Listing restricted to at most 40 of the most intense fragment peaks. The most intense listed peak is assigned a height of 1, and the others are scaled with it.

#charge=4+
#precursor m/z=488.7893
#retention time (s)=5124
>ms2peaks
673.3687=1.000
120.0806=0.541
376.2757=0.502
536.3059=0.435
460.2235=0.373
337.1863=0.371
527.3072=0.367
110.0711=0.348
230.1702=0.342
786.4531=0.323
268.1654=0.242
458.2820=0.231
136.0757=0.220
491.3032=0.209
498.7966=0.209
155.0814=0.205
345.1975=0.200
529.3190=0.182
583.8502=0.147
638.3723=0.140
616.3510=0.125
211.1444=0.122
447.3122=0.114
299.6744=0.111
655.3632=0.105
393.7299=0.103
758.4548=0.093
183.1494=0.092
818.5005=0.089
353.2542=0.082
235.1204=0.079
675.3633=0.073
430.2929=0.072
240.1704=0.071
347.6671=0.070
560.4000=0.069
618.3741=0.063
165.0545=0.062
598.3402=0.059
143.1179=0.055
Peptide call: [+229.1629]-DIASGLIGPLIHC[+57.0215]K[+229.1629] (prob. 99%)
Molecular formula: C82[13C]8H152N20[15N]2O23S
Calculated mass: 1951.1330 Da
Mass error: -2.5 ppm
Share of listed intensity explained: 69%
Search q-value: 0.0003
Protein match: ferroxidase (CP, A0A3Q1NJB1)
Position in protein: 188-201
Organism: Bos taurus
Annotation: y1 at 376.2757; y2 at 536.3059; y3^2+ at 337.1863; y4^2+ at 393.7299; y6^2+ at 498.7966; y7^2+ at 527.3072; y8^2+ at 583.8502; b1 at 345.1975; b2 at 458.2820; b3 at 529.3190; b4 at 616.3510; b5 at 673.3687; b6 at 786.4531; b4-18 at 598.3402; b5-18 at 655.3632; internal GP at 155.0814; internal PL-28 at 183.1494; internal PL at 211.1444; internal IGP at 268.1654; immonium H at 110.0711; tag ion at 230.1702

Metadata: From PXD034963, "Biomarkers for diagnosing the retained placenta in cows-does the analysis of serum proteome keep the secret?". Source organism: Bos taurus. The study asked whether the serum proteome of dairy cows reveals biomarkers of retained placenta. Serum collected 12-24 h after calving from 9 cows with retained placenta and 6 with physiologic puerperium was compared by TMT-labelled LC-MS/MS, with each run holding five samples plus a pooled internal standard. Recorded for this sample: material: serum; time: 12-24 h after calving; mixed groups: retained placenta and physiologic puerperium samples plus pooled internal standard. Digestion was done with trypsin. The mass spectrometer was Q Exactive.